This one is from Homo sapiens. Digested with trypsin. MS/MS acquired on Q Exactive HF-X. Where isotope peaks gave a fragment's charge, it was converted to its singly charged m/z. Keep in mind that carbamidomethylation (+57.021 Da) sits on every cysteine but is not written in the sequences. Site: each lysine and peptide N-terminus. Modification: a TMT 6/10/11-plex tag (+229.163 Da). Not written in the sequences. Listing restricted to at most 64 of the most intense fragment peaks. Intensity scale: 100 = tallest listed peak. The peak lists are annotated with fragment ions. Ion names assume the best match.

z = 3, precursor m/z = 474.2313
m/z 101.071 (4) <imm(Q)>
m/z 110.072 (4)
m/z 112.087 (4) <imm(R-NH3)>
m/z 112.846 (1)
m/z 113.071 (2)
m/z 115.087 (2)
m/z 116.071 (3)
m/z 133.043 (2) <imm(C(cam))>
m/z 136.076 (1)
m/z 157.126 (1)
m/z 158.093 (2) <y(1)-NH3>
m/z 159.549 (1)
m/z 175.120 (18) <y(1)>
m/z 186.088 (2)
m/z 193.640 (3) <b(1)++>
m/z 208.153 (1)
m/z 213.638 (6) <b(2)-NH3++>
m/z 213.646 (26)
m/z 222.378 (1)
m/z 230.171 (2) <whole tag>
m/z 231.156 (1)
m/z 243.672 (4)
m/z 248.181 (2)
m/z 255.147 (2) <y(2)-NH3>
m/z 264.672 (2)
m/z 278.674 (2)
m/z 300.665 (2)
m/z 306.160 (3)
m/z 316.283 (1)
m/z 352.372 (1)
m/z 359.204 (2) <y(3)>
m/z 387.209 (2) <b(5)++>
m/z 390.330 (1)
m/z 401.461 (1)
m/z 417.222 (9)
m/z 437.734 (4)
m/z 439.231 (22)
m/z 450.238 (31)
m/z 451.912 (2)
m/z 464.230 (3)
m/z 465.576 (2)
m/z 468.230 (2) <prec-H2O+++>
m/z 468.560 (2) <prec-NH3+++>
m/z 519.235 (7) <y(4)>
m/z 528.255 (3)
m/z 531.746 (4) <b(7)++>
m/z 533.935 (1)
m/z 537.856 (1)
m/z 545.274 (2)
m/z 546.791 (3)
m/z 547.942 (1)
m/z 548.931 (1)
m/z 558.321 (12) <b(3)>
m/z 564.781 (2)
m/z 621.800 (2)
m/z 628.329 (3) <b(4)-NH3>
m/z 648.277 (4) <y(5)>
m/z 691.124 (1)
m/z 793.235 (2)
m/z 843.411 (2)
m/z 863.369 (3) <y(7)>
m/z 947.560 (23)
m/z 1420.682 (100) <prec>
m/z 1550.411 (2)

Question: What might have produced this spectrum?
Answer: RGDSQECSPR (99%)

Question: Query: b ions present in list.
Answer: b1, b3, b5 and b7.